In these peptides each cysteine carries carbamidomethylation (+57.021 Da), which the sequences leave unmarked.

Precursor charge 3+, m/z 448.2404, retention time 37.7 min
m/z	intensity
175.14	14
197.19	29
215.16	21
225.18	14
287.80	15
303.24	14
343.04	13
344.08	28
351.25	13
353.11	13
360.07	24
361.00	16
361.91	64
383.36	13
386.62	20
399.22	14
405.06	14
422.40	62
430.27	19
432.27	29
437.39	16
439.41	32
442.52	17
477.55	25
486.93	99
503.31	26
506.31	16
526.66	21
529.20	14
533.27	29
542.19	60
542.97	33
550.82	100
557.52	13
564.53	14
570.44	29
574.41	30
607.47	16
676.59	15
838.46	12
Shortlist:
* ELQEAALREQR [99%]
Elemental formula: C55H95N19O20; Calculated mass: 1341.7001 Da; Error: -0.5 ppm; Share of listed intensity explained: 41%; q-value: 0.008; Order not fixed by the main ion series: L7-R8
Fragment matches: 175.14 y1, 215.16 a2, 225.18 b2-H2O, 303.24 y2, 351.25 y5++, 353.11 b3-H2O, 386.62 y6++, 422.40 y7++, 432.27 y3, 442.52 precursor-H2O+++, 486.93 y8++, 550.82 y9++, 607.47 y10++

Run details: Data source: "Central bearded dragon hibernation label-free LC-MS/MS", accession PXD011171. The biological source of the sample is Pogona vitticeps. The sample was digested using trypsin. For these measurements the instrument was Orbitrap Fusion Lumos. Fragment m/z values are accurate only to about 0.5.